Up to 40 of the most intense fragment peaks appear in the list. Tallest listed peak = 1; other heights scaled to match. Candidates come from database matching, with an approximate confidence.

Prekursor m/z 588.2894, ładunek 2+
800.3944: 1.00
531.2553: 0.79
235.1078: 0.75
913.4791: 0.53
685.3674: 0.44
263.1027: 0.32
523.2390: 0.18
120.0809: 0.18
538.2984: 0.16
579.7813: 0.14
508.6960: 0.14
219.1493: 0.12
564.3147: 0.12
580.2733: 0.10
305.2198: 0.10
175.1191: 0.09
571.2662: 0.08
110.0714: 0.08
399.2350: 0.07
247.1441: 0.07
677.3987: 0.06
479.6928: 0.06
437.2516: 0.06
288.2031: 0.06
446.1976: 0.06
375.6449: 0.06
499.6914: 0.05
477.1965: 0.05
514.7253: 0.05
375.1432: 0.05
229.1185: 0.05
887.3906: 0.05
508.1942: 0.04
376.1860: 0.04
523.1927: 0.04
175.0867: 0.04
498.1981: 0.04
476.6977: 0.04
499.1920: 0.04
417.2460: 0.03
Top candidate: DFIDFTYVR (very high)
Modified residues: none | Molecular formula: C56H78N12O16 | Calculated mass: 1174.5659 Da | Explained intensity: 59% | Protein match: Autophagy-related protein 101 (ATG101, Q9BSB4) | Precursor neutral mass: 1174.564 Da | Stretches of unproven order: D1-F2, Y7-V8
Fragment assignments:
800.3944: 1.00 "y6"
531.2553: 0.79 "?"
235.1078: 0.75 "a2"
913.4791: 0.53 "y7"
685.3674: 0.44 "y5"
263.1027: 0.32 "b2"
523.2390: 0.18 "?"
120.0809: 0.18 "imm F"
538.2984: 0.16 "y4"
579.7813: 0.14 "p-NH3^2"
508.6960: 0.14 "?"
219.1493: 0.12 "?"
564.3147: 0.12 "?"
580.2733: 0.10 "?"
305.2198: 0.10 "?"
175.1191: 0.09 "y1"
571.2662: 0.08 "?"
110.0714: 0.08 "?"
399.2350: 0.07 "?"
247.1441: 0.07 "?"
677.3987: 0.06 "?"
479.6928: 0.06 "?"
437.2516: 0.06 "y3"
288.2031: 0.06 "?"
446.1976: 0.06 "?"
375.6449: 0.06 "?"
499.6914: 0.05 "?"
477.1965: 0.05 "?"
514.7253: 0.05 "?"
375.1432: 0.05 "?"
229.1185: 0.05 "int ID"
887.3906: 0.05 "?"
508.1942: 0.04 "?"
376.1860: 0.04 "b3"
523.1927: 0.04 "?"
175.0867: 0.04 "?"
498.1981: 0.04 "?"
476.6977: 0.04 "?"
499.1920: 0.04 "?"
417.2460: 0.03 "?"

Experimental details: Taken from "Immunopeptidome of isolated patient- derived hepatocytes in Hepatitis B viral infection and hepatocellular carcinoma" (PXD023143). The sample was prepared from Homo sapiens. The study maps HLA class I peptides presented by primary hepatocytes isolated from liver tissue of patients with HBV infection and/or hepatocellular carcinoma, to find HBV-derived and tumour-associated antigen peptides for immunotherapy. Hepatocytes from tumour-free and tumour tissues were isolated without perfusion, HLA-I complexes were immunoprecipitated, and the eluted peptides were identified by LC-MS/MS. The sample: extract: HLA-I bound peptides (immunoprecipitation). Was there a digestion step? No, the peptides were measured without protease treatment. The mass spectrometer used was Orbitrap Fusion Lumos, with HCD as the fragmentation method.